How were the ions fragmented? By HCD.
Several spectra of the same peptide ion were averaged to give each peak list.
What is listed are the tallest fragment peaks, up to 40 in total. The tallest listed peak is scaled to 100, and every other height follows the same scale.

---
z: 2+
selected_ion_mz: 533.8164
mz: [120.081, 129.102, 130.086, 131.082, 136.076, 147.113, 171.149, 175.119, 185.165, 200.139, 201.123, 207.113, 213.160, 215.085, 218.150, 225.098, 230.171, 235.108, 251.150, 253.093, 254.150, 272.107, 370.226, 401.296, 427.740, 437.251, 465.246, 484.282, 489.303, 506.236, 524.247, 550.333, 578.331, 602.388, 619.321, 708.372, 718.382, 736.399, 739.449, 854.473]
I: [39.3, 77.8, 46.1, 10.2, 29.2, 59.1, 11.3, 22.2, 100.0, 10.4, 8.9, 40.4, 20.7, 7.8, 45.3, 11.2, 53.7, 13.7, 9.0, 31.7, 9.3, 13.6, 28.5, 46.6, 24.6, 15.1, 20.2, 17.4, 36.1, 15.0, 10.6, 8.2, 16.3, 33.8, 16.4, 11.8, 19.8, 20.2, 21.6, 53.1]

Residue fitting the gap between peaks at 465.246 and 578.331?
Gap: 113.085 | Match: leucine or isoleucine (L/I) | Residue mass: 113.084

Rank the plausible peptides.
{"VIDHLGTIAK": 0.99}

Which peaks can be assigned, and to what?
147.113 → y1+
218.150 → y2+
489.303 → y5+
602.388 → y6+
739.449 → y7+
370.226 → y7++
854.473 → y8+
427.740 → y8++
484.282 → y9++
213.160 → b2+
465.246 → b4+
578.331 → b5+
736.399 → b7+
129.102 → y1-H2O+
130.086 → y1-NH3+
200.139 → y2-H2O+
201.123 → y2-NH3+
718.382 → b7-H2O+
185.165 → a2+
437.251 → a4+
550.333 → a5+
225.098 → DH-CO internal
251.150 → HL internal
253.093 → DH internal

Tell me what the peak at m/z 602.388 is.
You are looking at y6+ at m/z 602.388, which corresponds to the last 6 residues (LGTIAK), charge 1+.